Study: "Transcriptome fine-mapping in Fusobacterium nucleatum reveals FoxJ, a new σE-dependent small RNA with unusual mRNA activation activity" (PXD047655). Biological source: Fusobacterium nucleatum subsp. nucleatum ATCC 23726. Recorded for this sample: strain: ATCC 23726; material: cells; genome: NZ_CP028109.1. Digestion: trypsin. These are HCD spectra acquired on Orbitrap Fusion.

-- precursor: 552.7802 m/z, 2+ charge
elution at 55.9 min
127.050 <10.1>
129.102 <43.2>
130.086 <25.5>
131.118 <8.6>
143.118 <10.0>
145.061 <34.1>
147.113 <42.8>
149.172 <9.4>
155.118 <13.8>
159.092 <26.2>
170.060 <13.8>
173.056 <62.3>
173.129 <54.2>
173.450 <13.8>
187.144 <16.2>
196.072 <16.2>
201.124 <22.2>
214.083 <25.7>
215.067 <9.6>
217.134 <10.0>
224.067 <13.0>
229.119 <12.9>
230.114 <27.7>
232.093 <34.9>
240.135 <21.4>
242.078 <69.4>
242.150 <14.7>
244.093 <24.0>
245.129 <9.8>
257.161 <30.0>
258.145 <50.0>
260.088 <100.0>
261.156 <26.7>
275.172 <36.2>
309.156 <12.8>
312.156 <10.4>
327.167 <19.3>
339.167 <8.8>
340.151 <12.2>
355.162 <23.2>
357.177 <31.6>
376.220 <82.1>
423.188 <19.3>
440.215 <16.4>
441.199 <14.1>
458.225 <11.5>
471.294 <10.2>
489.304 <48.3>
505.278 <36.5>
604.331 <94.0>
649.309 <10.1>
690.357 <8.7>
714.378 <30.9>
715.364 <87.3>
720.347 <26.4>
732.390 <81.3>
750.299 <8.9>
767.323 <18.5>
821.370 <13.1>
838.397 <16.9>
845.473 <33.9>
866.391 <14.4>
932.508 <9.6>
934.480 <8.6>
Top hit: DGSLQDLTQK
Match probability: 99%
Other possibilities: nothing close
Molecular formula: C45H77N13O19
Monoisotopic mass: 1103.5459 Da
Backbone bonds with an ion: 8 of 9
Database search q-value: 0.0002
Protein match: MORN repeat protein (HMPREF0397_1313, D5RDM8)
Position in protein: 216-225
Taxon: Fusobacterium nucleatum
Order taken from the database: D1-G2
Fragment ions:
| m/z | ion |
|---|---|
| 129.102 | y1-18 |
| 130.086 | y1-17 |
| 145.061 | a2 |
| 147.113 | y1 |
| 173.056 | b2 |
| 173.129 | int(SL-28) |
| 201.124 | int(SL) |
| 229.119 | int(DL) |
| 230.114 | int(TQ) |
| 232.093 | a3 |
| 242.078 | b3-18 |
| 242.150 | int(LQ) |
| 244.093 | int(QD) |
| 257.161 | y2-18 |
| 258.145 | y2-17 |
| 260.088 | b3 |
| 275.172 | y2 |
| 355.162 | b4-18 |
| 357.177 | int(LQD) |
| 376.220 | y3 |
| 458.225 | int(QDLT) |
| 471.294 | y4-18 |
| 489.304 | y4 |
| 604.331 | y5 |
| 714.378 | y6-18 |
| 715.364 | y6-17 |
| 732.390 | y6 |
| 845.473 | y7 |
| 932.508 | y8 |